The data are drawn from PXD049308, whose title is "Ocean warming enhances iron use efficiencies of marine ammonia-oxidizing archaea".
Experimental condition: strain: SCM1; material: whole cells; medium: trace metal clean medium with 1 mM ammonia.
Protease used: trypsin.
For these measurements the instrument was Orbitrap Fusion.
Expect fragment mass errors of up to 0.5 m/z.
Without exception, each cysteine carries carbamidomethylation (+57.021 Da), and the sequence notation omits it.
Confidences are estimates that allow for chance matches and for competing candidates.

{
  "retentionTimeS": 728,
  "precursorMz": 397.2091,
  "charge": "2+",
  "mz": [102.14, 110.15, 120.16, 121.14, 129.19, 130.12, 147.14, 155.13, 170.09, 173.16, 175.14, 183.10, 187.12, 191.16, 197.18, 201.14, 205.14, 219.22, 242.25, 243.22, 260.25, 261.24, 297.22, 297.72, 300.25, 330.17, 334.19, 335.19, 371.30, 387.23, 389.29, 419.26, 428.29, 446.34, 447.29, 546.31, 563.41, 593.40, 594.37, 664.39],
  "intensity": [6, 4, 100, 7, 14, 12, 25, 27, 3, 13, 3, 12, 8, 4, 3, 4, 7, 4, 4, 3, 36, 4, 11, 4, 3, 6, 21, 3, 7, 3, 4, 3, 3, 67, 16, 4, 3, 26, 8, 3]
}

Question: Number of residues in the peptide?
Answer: 7 amino acid residues.

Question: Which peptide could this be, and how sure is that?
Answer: {"EAFGEIK": 0.99}

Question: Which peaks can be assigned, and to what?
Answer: 147.14 y1; 260.25 y2; 389.29 y3; 446.34 y4; 593.40 y5; 297.22 y5 2+; 664.39 y6; 201.14 b2; 129.19 y1-H2O; 242.25 y2-H2O; 371.30 y3-H2O; 428.29 y4-H2O; 183.10 b2-H2O; 330.17 b3-H2O; 387.23 b4-H2O; 102.14 a1; 173.16 a2; 120.16 immonium F; 447.29 y4 13C; 594.37 y5 13C

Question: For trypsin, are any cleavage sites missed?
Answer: Zero missed sites.

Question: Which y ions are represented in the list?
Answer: y1, y2, y3, y4, y5 and y6.

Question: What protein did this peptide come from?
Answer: NADP oxidoreductase coenzyme F420-dependent (Nmar_0180, A9A1V5), residues 49 to 55.

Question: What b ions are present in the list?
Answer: b2.